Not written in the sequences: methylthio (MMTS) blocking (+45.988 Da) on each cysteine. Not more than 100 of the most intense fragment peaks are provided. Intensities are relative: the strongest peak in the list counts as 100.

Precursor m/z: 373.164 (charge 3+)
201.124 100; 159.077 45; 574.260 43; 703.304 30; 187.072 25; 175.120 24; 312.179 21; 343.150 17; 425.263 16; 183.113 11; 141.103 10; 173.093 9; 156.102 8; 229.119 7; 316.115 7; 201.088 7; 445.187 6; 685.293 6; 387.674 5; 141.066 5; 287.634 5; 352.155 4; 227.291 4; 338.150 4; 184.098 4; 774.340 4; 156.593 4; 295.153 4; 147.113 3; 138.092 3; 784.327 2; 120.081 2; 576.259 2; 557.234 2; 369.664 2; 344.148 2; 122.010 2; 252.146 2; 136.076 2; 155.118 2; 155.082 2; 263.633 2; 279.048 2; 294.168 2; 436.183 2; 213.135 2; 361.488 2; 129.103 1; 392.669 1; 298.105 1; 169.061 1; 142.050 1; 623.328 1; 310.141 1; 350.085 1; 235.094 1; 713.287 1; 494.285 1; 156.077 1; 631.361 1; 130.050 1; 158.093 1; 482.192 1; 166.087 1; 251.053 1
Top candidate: DLDAECLHR (almost certain, 99%)
Mods: only the fixed ones | Backbone bonds with an ion: 7 of 8 | Observed mass: 1116.470 Da
Annotation: 156.593 y(2)^2+ | 158.093 y(1)-NH3 | 159.077 internal DA-CO | 173.093 internal AE-CO | 175.120 y(1) | 187.072 internal DA | 201.088 internal AE | 201.124 a(2) | 213.135 y(3)^2+ | 229.119 b(2) | 251.053 internal EC-CO | 279.048 internal EC | 287.634 y(4)^2+ | 294.168 y(2)-H2O | 295.153 y(2)-NH3 | 298.105 internal DAE-H2O | 312.179 y(2) | 316.115 internal DAE | 343.150 y(5)-H2O^2+ | 344.148 b(3) | 350.085 internal AEC | 352.155 y(5)^2+ | 387.674 y(6)^2+ | 425.263 y(3) | 436.183 y(7)-H2O^2+ | 445.187 y(7)^2+ | 557.234 y(4)-NH3 | 574.260 y(4) | 685.293 y(5)-H2O | 703.304 y(5) | 774.340 y(6)

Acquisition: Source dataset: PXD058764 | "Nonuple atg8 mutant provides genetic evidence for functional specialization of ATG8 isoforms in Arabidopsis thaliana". The origin of the sample is Arabidopsis thaliana. Conditions of this sample: strain: Col-0; material: seedlings, 7-day-old; extract: streptavidin pull-down of biotinylated proteins, on-bead trypsin digest. Cleavage enzyme: trypsin. Fragmentation: HCD; instrument: Orbitrap Exploris 480.